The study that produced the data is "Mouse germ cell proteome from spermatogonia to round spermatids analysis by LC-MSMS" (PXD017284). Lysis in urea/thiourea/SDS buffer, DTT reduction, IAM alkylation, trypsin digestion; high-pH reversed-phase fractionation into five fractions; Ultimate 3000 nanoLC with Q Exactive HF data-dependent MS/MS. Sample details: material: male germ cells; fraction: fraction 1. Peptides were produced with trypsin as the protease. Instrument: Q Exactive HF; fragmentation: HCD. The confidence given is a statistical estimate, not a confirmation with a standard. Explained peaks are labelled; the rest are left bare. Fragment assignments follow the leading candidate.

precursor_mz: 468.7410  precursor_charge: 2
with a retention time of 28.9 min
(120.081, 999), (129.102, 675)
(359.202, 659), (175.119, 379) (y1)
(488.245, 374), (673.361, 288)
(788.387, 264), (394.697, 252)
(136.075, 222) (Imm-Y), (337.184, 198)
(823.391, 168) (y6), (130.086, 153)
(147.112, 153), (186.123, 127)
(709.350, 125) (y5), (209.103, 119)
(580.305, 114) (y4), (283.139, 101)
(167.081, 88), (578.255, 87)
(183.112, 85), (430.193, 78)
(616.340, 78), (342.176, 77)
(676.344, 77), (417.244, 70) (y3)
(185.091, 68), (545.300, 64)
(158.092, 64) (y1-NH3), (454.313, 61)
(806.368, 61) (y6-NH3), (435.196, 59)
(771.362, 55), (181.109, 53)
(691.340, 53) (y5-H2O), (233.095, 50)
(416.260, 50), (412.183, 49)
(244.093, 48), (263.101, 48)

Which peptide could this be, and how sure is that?
INEYLER
Confidence: 0.99

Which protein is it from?
Calpain-7 (Capn7, Q9R1S8), residues 57 to 63.

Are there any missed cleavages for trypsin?
Count: 0.

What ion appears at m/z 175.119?
The annotation at m/z 175.119 is y1, which stands for the last residue (R), charge 1+.

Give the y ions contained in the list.
y1, y3, y4, y5 and y6.